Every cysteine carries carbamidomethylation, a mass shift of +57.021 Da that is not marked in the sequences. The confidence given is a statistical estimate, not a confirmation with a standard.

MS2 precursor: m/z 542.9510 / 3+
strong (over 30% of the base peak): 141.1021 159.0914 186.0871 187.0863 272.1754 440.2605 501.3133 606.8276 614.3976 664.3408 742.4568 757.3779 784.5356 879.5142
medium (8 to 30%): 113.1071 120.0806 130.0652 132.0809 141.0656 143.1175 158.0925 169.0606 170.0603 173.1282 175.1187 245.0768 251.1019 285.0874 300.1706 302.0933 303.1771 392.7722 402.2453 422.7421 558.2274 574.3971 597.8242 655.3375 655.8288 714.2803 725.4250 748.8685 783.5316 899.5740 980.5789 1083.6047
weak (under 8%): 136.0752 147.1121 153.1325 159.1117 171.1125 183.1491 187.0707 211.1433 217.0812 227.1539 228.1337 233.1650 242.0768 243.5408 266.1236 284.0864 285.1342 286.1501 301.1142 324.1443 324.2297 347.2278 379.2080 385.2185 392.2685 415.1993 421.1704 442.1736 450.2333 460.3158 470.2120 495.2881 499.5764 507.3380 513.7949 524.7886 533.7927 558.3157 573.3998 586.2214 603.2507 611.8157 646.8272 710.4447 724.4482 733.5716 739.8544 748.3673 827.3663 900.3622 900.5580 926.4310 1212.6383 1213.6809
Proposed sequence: LWDEGFHQLVVQR - almost certain
Calculated mass: 1625.8314 Da
Mass error: -0.2 ppm
Intensity explained: 58%
Bond coverage: 12 of 12
From protein: Mannosyl-oligosaccharide glucosidase (MOGS, Q13724)
Protein positions: 449-461
Taxon: Homo sapiens
Neutral mass: 1625.831 Da
Fragment matches: 120.0806 = immonium F, 158.0925 = y1-NH3+, 159.0914 = immonium W, 169.0606 = int EG-H2O, 175.1187 = y1+, 187.0707 = int EG, 217.0812 = int DE-CO, 228.1337 = int VQ, 245.0768 = int DE, 266.1236 = int HQ, 272.1754 = a2+, 285.1342 = int FH, 286.1501 = y2-NH3+, 300.1706 = b2+, 303.1771 = y2+, 379.2080 = int HQL, 385.2185 = y3-NH3+, 402.2453 = y3+, 415.1993 = b3+, 440.2605 = y7++, 470.2120 = int GFHQ, 501.3133 = y4+, 513.7949 = y8++, 533.7927 = y9-NH3++, 597.8242 = y10-H2O++, 606.8276 = y10++, 614.3976 = y5+, 655.3375 = y11-H2O++, 655.8288 = y11-NH3++, 664.3408 = y11++, 725.4250 = y6-NH3+, 742.4568 = y6+, 748.3673 = y12-H2O++, 748.8685 = y12-NH3++, 757.3779 = y12++, 879.5142 = y7+, 1083.6047 = y9+, 1212.6383 = y10+

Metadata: In terms of species, the sample is from Homo sapiens. Sample details: strain: HCA2-hTert; material: primary fibroblasts; genotype: ATG7 knockout; treatment: heavy SILAC labeling (13C6 Arg, 13C6 Lys); time: 2 days of labeling; medium: SILAC MEM with 15% dialyzed FBS; setting: confluent quiescent culture. Acquired with HCD fragmentation.